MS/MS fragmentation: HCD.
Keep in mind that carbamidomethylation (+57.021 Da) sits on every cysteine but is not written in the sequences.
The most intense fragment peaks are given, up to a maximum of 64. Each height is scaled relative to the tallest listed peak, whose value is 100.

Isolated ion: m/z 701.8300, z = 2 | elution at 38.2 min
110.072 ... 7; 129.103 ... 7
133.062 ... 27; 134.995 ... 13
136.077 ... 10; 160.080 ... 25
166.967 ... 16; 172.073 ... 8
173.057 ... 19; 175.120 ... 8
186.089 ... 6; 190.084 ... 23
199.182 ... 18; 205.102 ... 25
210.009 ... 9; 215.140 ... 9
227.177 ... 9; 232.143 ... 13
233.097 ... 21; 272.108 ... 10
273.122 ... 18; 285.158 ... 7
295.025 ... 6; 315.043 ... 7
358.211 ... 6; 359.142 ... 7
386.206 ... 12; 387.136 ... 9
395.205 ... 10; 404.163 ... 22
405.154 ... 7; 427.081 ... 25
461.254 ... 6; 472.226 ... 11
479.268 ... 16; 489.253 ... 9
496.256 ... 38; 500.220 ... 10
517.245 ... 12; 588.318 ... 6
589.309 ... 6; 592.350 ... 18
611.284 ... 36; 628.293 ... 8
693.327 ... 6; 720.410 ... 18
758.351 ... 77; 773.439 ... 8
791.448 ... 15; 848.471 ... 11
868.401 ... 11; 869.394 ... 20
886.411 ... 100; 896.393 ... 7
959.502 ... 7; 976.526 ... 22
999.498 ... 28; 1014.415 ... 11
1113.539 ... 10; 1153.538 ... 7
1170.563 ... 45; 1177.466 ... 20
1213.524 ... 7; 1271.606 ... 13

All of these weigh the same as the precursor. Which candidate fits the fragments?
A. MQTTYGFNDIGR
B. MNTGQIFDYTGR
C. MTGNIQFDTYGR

C; MTGNIQFDTYGR.

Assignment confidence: 0.99
Fragment annotation: 886.411: y(7) | 758.351: y(6) | 1170.563: y(10) | 496.256: y(4) | 611.284: y(5) | 999.498: y(8) | 205.102: a(2) | 404.163: b(4) | 233.097: b(2) | 869.394: y(7)-NH3 | 273.122: internal TGN | 232.143: y(2) | 1271.606: y(11) | 517.245: b(5) | 386.206: internal TGNI | 868.401: y(7)-H2O | 136.077: immonium Y | 500.220: b(5)-NH3 | 1113.539: y(9) | 395.205: y(3) | 272.108: b(3)-H2O | 489.253: a(5) | 387.136: b(4)-NH3 | 175.120: y(1) | 172.073: internal GN | 1153.538: y(10)-NH3 | 285.158: internal GNI